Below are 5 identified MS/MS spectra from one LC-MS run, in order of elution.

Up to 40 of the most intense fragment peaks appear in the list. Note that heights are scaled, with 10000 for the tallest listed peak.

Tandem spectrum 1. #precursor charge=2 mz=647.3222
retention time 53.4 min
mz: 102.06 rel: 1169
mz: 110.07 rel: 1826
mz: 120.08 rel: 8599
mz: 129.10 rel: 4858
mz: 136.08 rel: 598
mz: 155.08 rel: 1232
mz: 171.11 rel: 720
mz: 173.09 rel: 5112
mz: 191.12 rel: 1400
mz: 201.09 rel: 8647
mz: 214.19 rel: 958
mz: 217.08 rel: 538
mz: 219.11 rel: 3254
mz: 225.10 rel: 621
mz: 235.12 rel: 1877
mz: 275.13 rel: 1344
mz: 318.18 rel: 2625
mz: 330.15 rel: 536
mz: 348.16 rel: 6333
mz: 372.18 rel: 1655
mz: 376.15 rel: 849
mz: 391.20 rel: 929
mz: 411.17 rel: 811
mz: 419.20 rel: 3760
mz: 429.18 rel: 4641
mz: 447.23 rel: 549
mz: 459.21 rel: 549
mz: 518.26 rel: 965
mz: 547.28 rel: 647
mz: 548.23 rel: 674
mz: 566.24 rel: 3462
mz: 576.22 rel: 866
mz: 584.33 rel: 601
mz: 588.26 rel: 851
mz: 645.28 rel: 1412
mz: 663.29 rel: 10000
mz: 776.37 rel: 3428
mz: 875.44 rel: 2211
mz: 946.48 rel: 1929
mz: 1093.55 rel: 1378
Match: AEFAVLPHHSEG
Confidence: very high
Explained peaks:
mz: 102.06 rel: 1169 id: imm(E)
mz: 110.07 rel: 1826 id: imm(H)
mz: 120.08 rel: 8599 id: imm(F)
mz: 129.10 rel: 4858 id: unassigned
mz: 136.08 rel: 598 id: unassigned
mz: 155.08 rel: 1232 id: unassigned
mz: 171.11 rel: 720 id: AV internal
mz: 173.09 rel: 5112 id: a2
mz: 191.12 rel: 1400 id: FA-CO internal
mz: 201.09 rel: 8647 id: b2
mz: 214.19 rel: 958 id: unassigned
mz: 217.08 rel: 538 id: SE internal
mz: 219.11 rel: 3254 id: FA internal
mz: 225.10 rel: 621 id: HS internal
mz: 235.12 rel: 1877 id: PH internal
mz: 275.13 rel: 1344 id: HH internal
mz: 318.18 rel: 2625 id: FAV internal
mz: 330.15 rel: 536 id: b3-H2O
mz: 348.16 rel: 6333 id: b3
mz: 372.18 rel: 1655 id: PHH internal
mz: 376.15 rel: 849 id: unassigned
mz: 391.20 rel: 929 id: a4
mz: 411.17 rel: 811 id: y4-H2O
mz: 419.20 rel: 3760 id: b4
mz: 429.18 rel: 4641 id: y4
mz: 447.23 rel: 549 id: EFAV internal
mz: 459.21 rel: 549 id: PHHS internal
mz: 518.26 rel: 965 id: b5
mz: 547.28 rel: 647 id: y10++
mz: 548.23 rel: 674 id: y5-H2O
mz: 566.24 rel: 3462 id: y5
mz: 576.22 rel: 866 id: unassigned
mz: 584.33 rel: 601 id: unassigned
mz: 588.26 rel: 851 id: PHHSE internal
mz: 645.28 rel: 1412 id: y6-H2O
mz: 663.29 rel: 10000 id: y6
mz: 776.37 rel: 3428 id: y7
mz: 875.44 rel: 2211 id: y8
mz: 946.48 rel: 1929 id: y9
mz: 1093.55 rel: 1378 id: y10

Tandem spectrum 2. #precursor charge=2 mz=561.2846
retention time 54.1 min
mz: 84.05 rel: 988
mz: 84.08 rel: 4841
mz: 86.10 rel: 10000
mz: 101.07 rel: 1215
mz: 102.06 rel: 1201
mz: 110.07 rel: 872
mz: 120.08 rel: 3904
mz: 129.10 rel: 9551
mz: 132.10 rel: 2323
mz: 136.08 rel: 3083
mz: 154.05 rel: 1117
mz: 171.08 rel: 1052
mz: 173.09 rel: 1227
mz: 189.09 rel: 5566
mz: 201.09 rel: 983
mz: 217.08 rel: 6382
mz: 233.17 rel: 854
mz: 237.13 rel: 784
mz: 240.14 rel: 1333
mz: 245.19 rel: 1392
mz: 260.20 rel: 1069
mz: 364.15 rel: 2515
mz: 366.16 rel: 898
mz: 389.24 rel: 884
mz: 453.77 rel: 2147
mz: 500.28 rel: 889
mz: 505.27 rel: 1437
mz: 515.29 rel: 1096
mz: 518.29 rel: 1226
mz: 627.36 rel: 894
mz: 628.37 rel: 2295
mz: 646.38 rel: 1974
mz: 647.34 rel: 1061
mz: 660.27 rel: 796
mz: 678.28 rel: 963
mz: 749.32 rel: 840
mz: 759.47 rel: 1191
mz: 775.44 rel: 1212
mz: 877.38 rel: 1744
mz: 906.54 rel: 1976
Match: KM(ox)DEASAQLL
Confidence: high
Explained peaks:
mz: 84.05 rel: 988 id: imm(E-H2O)
mz: 84.08 rel: 4841 id: imm(K-NH3)
mz: 86.10 rel: 10000 id: imm(L/I)
mz: 101.07 rel: 1215 id: imm(Q)
mz: 102.06 rel: 1201 id: imm(E)
mz: 110.07 rel: 872 id: unassigned
mz: 120.08 rel: 3904 id: unassigned
mz: 129.10 rel: 9551 id: unassigned
mz: 132.10 rel: 2323 id: y1
mz: 136.08 rel: 3083 id: unassigned
mz: 154.05 rel: 1117 id: unassigned
mz: 171.08 rel: 1052 id: unassigned
mz: 173.09 rel: 1227 id: unassigned
mz: 189.09 rel: 5566 id: unassigned
mz: 201.09 rel: 983 id: unassigned
mz: 217.08 rel: 6382 id: unassigned
mz: 233.17 rel: 854 id: unassigned
mz: 237.13 rel: 784 id: unassigned
mz: 240.14 rel: 1333 id: unassigned
mz: 245.19 rel: 1392 id: y2
mz: 260.20 rel: 1069 id: unassigned
mz: 364.15 rel: 2515 id: unassigned
mz: 366.16 rel: 898 id: b7-H2O++
mz: 389.24 rel: 884 id: unassigned
mz: 453.77 rel: 2147 id: unassigned
mz: 500.28 rel: 889 id: unassigned
mz: 505.27 rel: 1437 id: unassigned
mz: 515.29 rel: 1096 id: unassigned
mz: 518.29 rel: 1226 id: unassigned
mz: 627.36 rel: 894 id: unassigned
mz: 628.37 rel: 2295 id: unassigned
mz: 646.38 rel: 1974 id: unassigned
mz: 647.34 rel: 1061 id: unassigned
mz: 660.27 rel: 796 id: b6-H2O
mz: 678.28 rel: 963 id: b6
mz: 749.32 rel: 840 id: b7
mz: 759.47 rel: 1191 id: unassigned
mz: 775.44 rel: 1212 id: unassigned
mz: 877.38 rel: 1744 id: b8
mz: 906.54 rel: 1976 id: unassigned
Probably co-isolated: SEFLKEEKL, 2+, precursor 561.81. Ions: 217.08 (b2), 260.20 (y2), 364.15 (b3), 389.24 (y3), 518.29 (y4), 646.38 (y5), 759.47 (y6), 906.54 (y7)

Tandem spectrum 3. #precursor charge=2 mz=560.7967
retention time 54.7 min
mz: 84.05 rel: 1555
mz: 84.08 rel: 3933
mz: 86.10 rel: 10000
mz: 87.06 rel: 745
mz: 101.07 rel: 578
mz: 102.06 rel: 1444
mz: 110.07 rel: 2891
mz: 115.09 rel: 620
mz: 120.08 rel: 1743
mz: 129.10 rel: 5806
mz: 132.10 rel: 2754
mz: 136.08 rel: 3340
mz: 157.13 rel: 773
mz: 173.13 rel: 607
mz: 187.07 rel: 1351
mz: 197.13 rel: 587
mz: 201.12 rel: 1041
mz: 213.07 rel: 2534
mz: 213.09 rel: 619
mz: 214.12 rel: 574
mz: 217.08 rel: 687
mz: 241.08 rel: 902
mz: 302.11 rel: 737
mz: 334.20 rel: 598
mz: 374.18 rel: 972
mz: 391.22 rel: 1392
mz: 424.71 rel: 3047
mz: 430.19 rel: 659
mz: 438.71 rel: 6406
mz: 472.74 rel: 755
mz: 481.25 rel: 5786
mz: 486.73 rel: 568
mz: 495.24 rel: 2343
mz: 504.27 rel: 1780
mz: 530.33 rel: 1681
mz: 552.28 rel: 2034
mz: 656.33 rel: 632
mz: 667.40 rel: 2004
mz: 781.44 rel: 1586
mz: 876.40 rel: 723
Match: (pyro)-QEVNHREIL
Confidence: very high
Explained peaks:
mz: 84.05 rel: 1555 id: a1
mz: 84.08 rel: 3933 id: unassigned
mz: 86.10 rel: 10000 id: imm(L/I)
mz: 87.06 rel: 745 id: imm(N)
mz: 101.07 rel: 578 id: imm(Q)
mz: 102.06 rel: 1444 id: imm(E)
mz: 110.07 rel: 2891 id: imm(H)
mz: 115.09 rel: 620 id: unassigned
mz: 120.08 rel: 1743 id: unassigned
mz: 129.10 rel: 5806 id: unassigned
mz: 132.10 rel: 2754 id: y1
mz: 136.08 rel: 3340 id: unassigned
mz: 157.13 rel: 773 id: unassigned
mz: 173.13 rel: 607 id: unassigned
mz: 187.07 rel: 1351 id: unassigned
mz: 197.13 rel: 587 id: unassigned
mz: 201.12 rel: 1041 id: unassigned
mz: 213.07 rel: 2534 id: unassigned
mz: 213.09 rel: 619 id: a2
mz: 214.12 rel: 574 id: VN internal
mz: 217.08 rel: 687 id: unassigned
mz: 241.08 rel: 902 id: b2
mz: 302.11 rel: 737 id: unassigned
mz: 334.20 rel: 598 id: y5++
mz: 374.18 rel: 972 id: b6++
mz: 391.22 rel: 1392 id: y6++
mz: 424.71 rel: 3047 id: unassigned
mz: 430.19 rel: 659 id: b7-NH3++
mz: 438.71 rel: 6406 id: b7++
mz: 472.74 rel: 755 id: unassigned
mz: 481.25 rel: 5786 id: unassigned
mz: 486.73 rel: 568 id: b8-NH3++
mz: 495.24 rel: 2343 id: b8++
mz: 504.27 rel: 1780 id: unassigned
mz: 530.33 rel: 1681 id: y4
mz: 552.28 rel: 2034 id: precursor-NH3++
mz: 656.33 rel: 632 id: unassigned
mz: 667.40 rel: 2004 id: y5
mz: 781.44 rel: 1586 id: y6
mz: 876.40 rel: 723 id: b7

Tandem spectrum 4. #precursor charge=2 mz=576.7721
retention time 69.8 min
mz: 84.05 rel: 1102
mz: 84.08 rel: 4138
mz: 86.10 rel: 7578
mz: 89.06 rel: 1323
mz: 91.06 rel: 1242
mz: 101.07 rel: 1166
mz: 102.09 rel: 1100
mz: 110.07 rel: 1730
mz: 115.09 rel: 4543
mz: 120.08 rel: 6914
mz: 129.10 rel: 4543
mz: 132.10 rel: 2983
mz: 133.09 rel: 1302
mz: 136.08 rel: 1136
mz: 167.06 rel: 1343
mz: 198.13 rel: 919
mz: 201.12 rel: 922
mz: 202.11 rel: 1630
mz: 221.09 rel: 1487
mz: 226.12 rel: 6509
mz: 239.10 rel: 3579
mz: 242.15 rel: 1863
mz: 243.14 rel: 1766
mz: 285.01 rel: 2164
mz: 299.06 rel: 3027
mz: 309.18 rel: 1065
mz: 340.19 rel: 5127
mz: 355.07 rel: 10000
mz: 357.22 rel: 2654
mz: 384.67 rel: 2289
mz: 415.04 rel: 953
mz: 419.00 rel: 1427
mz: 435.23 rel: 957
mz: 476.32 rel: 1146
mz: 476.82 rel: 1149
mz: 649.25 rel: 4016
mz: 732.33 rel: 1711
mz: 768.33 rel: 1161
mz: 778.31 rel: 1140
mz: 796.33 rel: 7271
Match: KEEM(ox)DFPQL
Confidence: high
Explained peaks:
mz: 84.05 rel: 1102 id: imm(E-H2O)
mz: 84.08 rel: 4138 id: imm(K-NH3)
mz: 86.10 rel: 7578 id: imm(L/I)
mz: 89.06 rel: 1323 id: unassigned
mz: 91.06 rel: 1242 id: unassigned
mz: 101.07 rel: 1166 id: imm(Q)
mz: 102.09 rel: 1100 id: unassigned
mz: 110.07 rel: 1730 id: unassigned
mz: 115.09 rel: 4543 id: unassigned
mz: 120.08 rel: 6914 id: imm(F)
mz: 129.10 rel: 4543 id: unassigned
mz: 132.10 rel: 2983 id: y1
mz: 133.09 rel: 1302 id: unassigned
mz: 136.08 rel: 1136 id: unassigned
mz: 167.06 rel: 1343 id: unassigned
mz: 198.13 rel: 919 id: unassigned
mz: 201.12 rel: 922 id: unassigned
mz: 202.11 rel: 1630 id: unassigned
mz: 221.09 rel: 1487 id: unassigned
mz: 226.12 rel: 6509 id: unassigned
mz: 239.10 rel: 3579 id: unassigned
mz: 242.15 rel: 1863 id: y2-H2O
mz: 243.14 rel: 1766 id: y2-NH3
mz: 285.01 rel: 2164 id: unassigned
mz: 299.06 rel: 3027 id: unassigned
mz: 309.18 rel: 1065 id: unassigned
mz: 340.19 rel: 5127 id: y3-NH3
mz: 355.07 rel: 10000 id: unassigned
mz: 357.22 rel: 2654 id: y3
mz: 384.67 rel: 2289 id: unassigned
mz: 415.04 rel: 953 id: unassigned
mz: 419.00 rel: 1427 id: unassigned
mz: 435.23 rel: 957 id: unassigned
mz: 476.32 rel: 1146 id: unassigned
mz: 476.82 rel: 1149 id: unassigned
mz: 649.25 rel: 4016 id: b5
mz: 732.33 rel: 1711 id: b6-CH4SO
mz: 768.33 rel: 1161 id: a6
mz: 778.31 rel: 1140 id: b6-H2O
mz: 796.33 rel: 7271 id: b6

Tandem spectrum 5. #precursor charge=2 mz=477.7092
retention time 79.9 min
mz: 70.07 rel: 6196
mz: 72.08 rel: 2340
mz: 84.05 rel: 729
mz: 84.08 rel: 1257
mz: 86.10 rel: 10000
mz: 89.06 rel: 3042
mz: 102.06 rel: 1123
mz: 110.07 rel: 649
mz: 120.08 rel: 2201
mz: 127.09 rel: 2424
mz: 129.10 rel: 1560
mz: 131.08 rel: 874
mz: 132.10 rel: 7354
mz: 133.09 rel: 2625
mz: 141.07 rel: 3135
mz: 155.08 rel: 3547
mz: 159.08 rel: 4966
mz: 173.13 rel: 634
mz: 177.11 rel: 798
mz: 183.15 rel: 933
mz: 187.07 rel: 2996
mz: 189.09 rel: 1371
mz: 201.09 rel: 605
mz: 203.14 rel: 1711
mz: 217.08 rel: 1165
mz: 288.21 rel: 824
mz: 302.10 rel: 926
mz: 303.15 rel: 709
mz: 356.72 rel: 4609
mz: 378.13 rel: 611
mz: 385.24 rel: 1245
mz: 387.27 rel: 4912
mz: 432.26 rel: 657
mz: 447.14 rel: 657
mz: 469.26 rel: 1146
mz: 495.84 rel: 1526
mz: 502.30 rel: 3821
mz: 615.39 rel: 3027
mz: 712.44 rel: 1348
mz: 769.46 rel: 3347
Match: SEDDFASAL
Confidence: very high
Explained peaks:
mz: 70.07 rel: 6196 id: unassigned
mz: 72.08 rel: 2340 id: unassigned
mz: 84.05 rel: 729 id: imm(E-H2O)
mz: 84.08 rel: 1257 id: unassigned
mz: 86.10 rel: 10000 id: imm(L/I)
mz: 89.06 rel: 3042 id: unassigned
mz: 102.06 rel: 1123 id: imm(E)
mz: 110.07 rel: 649 id: unassigned
mz: 120.08 rel: 2201 id: imm(F)
mz: 127.09 rel: 2424 id: unassigned
mz: 129.10 rel: 1560 id: unassigned
mz: 131.08 rel: 874 id: unassigned
mz: 132.10 rel: 7354 id: y1
mz: 133.09 rel: 2625 id: unassigned
mz: 141.07 rel: 3135 id: unassigned
mz: 155.08 rel: 3547 id: unassigned
mz: 159.08 rel: 4966 id: unassigned
mz: 173.13 rel: 634 id: unassigned
mz: 177.11 rel: 798 id: unassigned
mz: 183.15 rel: 933 id: unassigned
mz: 187.07 rel: 2996 id: unassigned
mz: 189.09 rel: 1371 id: a2
mz: 201.09 rel: 605 id: unassigned
mz: 203.14 rel: 1711 id: y2
mz: 217.08 rel: 1165 id: b2
mz: 288.21 rel: 824 id: unassigned
mz: 302.10 rel: 926 id: unassigned
mz: 303.15 rel: 709 id: unassigned
mz: 356.72 rel: 4609 id: unassigned
mz: 378.13 rel: 611 id: DDF internal
mz: 385.24 rel: 1245 id: unassigned
mz: 387.27 rel: 4912 id: unassigned
mz: 432.26 rel: 657 id: unassigned
mz: 447.14 rel: 657 id: b4
mz: 469.26 rel: 1146 id: unassigned
mz: 495.84 rel: 1526 id: unassigned
mz: 502.30 rel: 3821 id: unassigned
mz: 615.39 rel: 3027 id: unassigned
mz: 712.44 rel: 1348 id: unassigned
mz: 769.46 rel: 3347 id: unassigned
Probably co-isolated: GEGPLDVRL, 2+, precursor 478.27. Ions: 187.07 (b2), 288.21 (y2), 387.27 (y3), 502.30 (y4), 615.39 (y5), 712.44 (y6), 769.46 (y7)

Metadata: The sample was obtained from Homo sapiens. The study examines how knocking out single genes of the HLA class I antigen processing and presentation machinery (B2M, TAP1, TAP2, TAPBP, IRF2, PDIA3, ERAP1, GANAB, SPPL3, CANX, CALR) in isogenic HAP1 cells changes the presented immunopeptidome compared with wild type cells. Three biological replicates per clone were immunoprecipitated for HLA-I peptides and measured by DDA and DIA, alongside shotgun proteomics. Recorded for this sample: strain: HAP1; material: cultured cells; extract: HLA class I immunopeptides (W6/32 immunoprecipitation). There was no protease digestion in this experiment. Instrument and fragmentation method: Q Exactive HF, HCD.